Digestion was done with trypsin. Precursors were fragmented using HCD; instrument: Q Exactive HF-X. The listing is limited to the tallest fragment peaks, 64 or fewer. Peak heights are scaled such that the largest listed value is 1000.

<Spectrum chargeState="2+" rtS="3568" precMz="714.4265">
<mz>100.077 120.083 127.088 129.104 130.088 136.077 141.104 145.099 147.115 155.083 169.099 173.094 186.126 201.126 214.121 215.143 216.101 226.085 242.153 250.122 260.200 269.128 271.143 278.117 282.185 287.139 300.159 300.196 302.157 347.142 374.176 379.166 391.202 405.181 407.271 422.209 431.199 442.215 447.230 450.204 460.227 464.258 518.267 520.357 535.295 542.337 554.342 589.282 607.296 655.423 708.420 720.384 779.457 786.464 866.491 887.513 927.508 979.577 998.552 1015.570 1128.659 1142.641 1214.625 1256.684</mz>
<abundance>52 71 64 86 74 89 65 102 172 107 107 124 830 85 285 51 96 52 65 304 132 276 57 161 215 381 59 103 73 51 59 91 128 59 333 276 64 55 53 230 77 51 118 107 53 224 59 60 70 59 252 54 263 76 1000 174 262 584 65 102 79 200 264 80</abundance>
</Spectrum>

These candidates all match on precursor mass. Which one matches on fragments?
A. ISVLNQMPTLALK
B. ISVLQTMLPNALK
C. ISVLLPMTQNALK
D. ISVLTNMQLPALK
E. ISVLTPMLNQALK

Answer: B
Matched ions (b and y): 6 for A, 10 for B, 6 for C, 6 for D and 6 for E.

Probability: 0.99
Labelled peaks:
ion	m/z
y1-H2O	129.10
y1-NH3	130.09
y1	147.12
b2	201.13
y2	260.20
b3-H2O	282.19
b3	300.20
y5	542.34
y6	655.42
y7	786.46
y8	887.51
y9-NH3	998.55
y9	1015.57
y10	1128.66
Likely interfering peptide: ATNYLSAGMIFLK (2+), giving b2 173.09, b3 287.14, y3 407.27, b4 450.20, y4 520.36, y6 708.42, y7 779.46, y8 866.49, y9 979.58, y10 1142.64, y11 1256.68